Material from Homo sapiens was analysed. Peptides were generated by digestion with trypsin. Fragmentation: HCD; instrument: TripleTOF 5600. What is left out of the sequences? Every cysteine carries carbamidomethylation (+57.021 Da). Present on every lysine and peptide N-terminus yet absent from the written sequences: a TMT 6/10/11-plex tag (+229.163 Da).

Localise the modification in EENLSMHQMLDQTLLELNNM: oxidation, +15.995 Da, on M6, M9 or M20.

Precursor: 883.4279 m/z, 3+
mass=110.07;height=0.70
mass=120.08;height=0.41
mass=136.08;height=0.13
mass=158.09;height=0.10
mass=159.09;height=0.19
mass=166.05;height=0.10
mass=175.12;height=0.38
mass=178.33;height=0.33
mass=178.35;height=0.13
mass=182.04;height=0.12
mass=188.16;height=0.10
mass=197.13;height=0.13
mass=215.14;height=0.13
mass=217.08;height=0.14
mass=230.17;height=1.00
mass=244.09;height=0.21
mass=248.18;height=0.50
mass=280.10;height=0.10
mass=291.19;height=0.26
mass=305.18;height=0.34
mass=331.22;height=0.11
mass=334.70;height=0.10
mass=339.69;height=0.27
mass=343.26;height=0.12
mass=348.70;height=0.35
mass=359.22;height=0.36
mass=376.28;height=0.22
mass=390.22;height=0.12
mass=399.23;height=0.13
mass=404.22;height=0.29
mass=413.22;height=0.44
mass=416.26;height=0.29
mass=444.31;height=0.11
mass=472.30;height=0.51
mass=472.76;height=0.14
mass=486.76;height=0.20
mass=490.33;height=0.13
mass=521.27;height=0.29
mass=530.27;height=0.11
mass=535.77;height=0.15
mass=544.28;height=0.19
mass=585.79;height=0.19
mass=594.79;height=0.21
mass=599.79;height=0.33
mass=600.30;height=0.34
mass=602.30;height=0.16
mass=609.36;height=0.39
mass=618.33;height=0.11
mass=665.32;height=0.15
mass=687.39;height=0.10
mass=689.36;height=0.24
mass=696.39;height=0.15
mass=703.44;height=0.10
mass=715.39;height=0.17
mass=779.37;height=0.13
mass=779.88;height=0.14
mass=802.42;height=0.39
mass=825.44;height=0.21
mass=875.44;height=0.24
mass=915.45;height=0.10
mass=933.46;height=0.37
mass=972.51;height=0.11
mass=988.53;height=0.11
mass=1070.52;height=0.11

The modification is placed on M20, which gives EENLSMHQMLDQTLLELNNM[Oxidation]. A modification at M20 accounts for y1 at 166.05, b9 2+ at 665.32 and b11 2+ at 779.37, whereas one at M9 does not. b7 2+ at 535.77, b8 2+ at 599.79 and b6 at 933.46 can be explained by M20 but not by M6.

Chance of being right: 99%
Assigned peaks: 230.17 -> cleaved tag, 110.07 -> imm. H, 802.42 -> b5, 933.46 -> b6, 359.22 -> b1, 600.30 -> b8 2+ iso1, 599.79 -> b8 2+, 715.39 -> b4, 602.30 -> b3, 535.77 -> b7 2+, 665.32 -> b9 2+, 779.88 -> b11 2+ iso1, 779.37 -> b11 2+, 1070.52 -> b7, 331.22 -> a1, 915.45 -> b6-H2O, 687.39 -> a4, 166.05 -> y1, 280.10 -> y2
Likely co-fragmented peptide: ELHSEFSEVMNEIWASDQIR [z=3] - 175.12 -> y1, 416.26 -> y3, 472.30 -> b2, 609.36 -> b3, 618.33 -> y5, 689.36 -> y6, 696.39 -> b4, 825.44 -> b5, 875.44 -> y7, 972.51 -> b6, 988.53 -> y8